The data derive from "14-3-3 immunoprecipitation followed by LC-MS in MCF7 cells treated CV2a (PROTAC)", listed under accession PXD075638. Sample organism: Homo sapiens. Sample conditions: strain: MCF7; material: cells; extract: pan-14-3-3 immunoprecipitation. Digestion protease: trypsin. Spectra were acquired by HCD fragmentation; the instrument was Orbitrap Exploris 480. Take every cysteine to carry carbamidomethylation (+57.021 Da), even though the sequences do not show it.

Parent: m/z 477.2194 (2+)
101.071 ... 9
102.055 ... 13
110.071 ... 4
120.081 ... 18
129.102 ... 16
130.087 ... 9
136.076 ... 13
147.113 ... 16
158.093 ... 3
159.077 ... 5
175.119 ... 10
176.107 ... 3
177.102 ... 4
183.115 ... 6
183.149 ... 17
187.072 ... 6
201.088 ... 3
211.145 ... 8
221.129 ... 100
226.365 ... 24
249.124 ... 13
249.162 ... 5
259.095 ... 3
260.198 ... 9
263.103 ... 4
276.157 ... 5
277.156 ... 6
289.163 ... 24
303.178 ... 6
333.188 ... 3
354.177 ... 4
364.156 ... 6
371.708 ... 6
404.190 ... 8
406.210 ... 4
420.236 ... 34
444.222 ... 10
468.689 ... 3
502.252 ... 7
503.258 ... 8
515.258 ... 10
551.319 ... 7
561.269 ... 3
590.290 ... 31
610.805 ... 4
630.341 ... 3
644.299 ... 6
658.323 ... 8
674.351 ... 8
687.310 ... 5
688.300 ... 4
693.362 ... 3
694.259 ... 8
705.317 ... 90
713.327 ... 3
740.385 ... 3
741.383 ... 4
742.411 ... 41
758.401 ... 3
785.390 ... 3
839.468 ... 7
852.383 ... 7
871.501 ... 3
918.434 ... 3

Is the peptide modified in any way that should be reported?
Modifications to report: none.

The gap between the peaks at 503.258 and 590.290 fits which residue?
Gap of 87.032 observed, consistent with residue mass 87.032 for serine (S).

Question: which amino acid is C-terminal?
Residue: arginine (R).

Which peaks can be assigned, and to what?
221.13  a(2)
705.32  y(6)
590.29  y(5)
289.16  y(2)
120.08  immonium F
249.12  b(2)
175.12  y(1)
503.26  y(4)
404.19  y(3)
852.38  y(7)
687.31  y(6)-H2O
263.10  internal FD
158.09  y(1)-NH3

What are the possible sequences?
TFDSVDNR
P(correct): 99%

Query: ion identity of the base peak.
Peak at m/z 221.129, assigned a(2): the first 2 residues (TF), charge 1+, minus CO.